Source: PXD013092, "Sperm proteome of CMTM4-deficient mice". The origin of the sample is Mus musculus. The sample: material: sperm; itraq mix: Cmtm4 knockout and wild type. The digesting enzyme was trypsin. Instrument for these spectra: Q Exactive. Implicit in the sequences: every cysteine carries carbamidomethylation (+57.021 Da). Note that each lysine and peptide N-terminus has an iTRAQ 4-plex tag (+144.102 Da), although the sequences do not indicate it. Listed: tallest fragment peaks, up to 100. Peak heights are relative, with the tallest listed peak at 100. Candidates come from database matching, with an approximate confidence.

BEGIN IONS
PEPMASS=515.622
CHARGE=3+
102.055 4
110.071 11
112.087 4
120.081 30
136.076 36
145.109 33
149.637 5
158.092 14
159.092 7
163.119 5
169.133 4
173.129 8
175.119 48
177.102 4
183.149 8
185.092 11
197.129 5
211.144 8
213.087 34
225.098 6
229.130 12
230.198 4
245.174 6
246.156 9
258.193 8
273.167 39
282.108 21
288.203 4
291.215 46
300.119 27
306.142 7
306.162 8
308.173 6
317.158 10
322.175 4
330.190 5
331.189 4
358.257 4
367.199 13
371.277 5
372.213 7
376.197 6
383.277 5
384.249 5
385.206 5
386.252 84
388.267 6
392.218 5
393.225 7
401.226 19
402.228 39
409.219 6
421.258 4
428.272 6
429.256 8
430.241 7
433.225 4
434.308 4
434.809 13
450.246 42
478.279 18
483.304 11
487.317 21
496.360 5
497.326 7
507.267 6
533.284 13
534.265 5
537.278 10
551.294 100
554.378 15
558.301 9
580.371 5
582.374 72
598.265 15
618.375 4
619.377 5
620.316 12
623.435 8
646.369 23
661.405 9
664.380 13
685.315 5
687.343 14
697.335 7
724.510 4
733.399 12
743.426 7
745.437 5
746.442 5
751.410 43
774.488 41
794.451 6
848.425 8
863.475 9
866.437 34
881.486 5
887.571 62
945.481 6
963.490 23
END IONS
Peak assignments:
  175.119 y1+ +R
  246.156 y2+ +A
  393.225 y3+ +F
  450.246 y4+ +G
  551.294 y5+ +T
  664.380 y6+ +I
  751.410 y7+ +S
  866.437 y8+ +D
  963.490 y9+ +P
  273.167 b1+ +Q
  386.252 b2+ +L
  483.304 b3+ +P
  582.374 b4+ +V
  794.451 b6+ +PD
  881.486 b7+ +S
  158.092 y1-NH3+
  229.130 y2-NH3+
  376.197 y3-NH3+
  533.284 y5-H2O+
  534.265 y5-NH3+
  646.369 y6-H2O+
  733.399 y7-H2O+
  367.199 y7-H2O++
  848.425 y8-H2O+
  945.481 y9-H2O+
  863.475 b7-H2O+
  245.174 a1+
  358.257 a2+
  554.378 a4+
  169.133 internal PV-CO
  183.149 internal LP-CO
  185.092 internal PD-CO
  197.129 internal PV
  211.144 internal LP
  213.087 internal PD
  282.108 internal PDS-H2O
  300.119 internal PDS
  112.087 immonium R-NH3
  120.081 immonium F
  145.109 whole tag
Putative IDs:
#1 QLPVPDSITGFAR (confidence 99%)
Bond coverage: 12 of 12
Source protein: CDGSH iron-sulfur domain-containing protein 2 (Cisd2, Q9CQB5)
Residues: 20-32
Species: Mus musculus
Observed mass: 1543.844 Da
Residues whose order the peaks leave open: none